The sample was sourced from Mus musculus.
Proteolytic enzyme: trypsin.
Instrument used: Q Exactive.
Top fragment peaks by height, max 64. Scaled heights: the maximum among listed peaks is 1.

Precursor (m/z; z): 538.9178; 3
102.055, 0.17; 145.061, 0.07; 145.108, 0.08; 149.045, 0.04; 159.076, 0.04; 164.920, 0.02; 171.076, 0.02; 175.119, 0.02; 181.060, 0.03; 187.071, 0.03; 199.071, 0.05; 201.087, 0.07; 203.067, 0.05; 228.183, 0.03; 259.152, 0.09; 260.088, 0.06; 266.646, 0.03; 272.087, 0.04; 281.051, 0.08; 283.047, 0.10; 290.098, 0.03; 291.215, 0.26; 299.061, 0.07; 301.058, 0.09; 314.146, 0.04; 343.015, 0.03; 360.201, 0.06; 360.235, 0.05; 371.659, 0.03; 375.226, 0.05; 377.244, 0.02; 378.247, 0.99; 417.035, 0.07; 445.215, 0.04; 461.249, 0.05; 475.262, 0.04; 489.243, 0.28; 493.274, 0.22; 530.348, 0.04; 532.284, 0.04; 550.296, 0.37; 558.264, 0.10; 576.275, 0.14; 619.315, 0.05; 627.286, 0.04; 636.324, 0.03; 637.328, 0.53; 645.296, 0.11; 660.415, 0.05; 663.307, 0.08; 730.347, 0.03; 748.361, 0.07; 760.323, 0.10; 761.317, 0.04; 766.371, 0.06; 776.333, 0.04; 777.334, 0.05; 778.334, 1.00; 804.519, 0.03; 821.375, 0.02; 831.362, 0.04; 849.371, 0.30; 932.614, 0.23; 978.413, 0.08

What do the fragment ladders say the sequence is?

The precursor appears at m/z 538.9178 with charge 3+; its neutral mass is 1613.732 Da.

y fragments, read from the C-terminus, starting with one water and one proton (19.018):
y1 291.215: +272.197 = K(+144.10)
y2 378.247: +87.032 = S
y3 493.274: +115.027 = D
y4 550.296: +57.022 = G
y5 637.328: +87.032 = S
y6 766.371: +129.043 = E
Difference between MH+ and the last y ion: 848.37 = a stretch that the mass alone does not identify

b ladder, read from the N-terminal end, beginning with a proton (1.007):
b1 259.152: +258.145 = N with the terminal +144.10
b2 360.201: +101.049 = T
b3 489.243: +129.042 = E
b4 576.275: +87.032 = S
b5 663.307: +87.032 = S
b6 778.334: +115.027 = D
b7 849.371: +71.037 = A
b8 978.413: +129.042 = E

The matching peptide is [+144.1021]-NTESSDAESGDSK[+144.1021]; 1613.726 Da is its calculated mass.

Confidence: 99%
Fragment ions: 291.22 is y1 | 378.25 is y2 | 493.27 is y3 | 550.30 is y4 | 637.33 is y5 | 766.37 is y6 | 259.15 is b1 | 360.20 is b2 | 489.24 is b3 | 576.28 is b4 | 663.31 is b5 | 778.33 is b6 | 849.37 is b7 | 978.41 is b8 | 360.24 is y2-18 | 475.26 is y3-18 | 532.28 is y4-18 | 266.65 is y4-18^2 | 619.32 is y5-18 | 748.36 is y6-18 | 558.26 is b4-18 | 645.30 is b5-18 | 760.32 is b6-18 | 831.36 is b7-18 | 461.25 is a3 | 821.38 is a7 | 145.06 is internal-SG | 159.08 is internal-DA-28 | 187.07 is internal-DA | 201.09 is internal-AE | 203.07 is internal-SD | 260.09 is internal-SGD | 272.09 is internal-SSD-18 | 290.10 is internal-SSD | 102.06 is imm. E | 145.11 is intact tag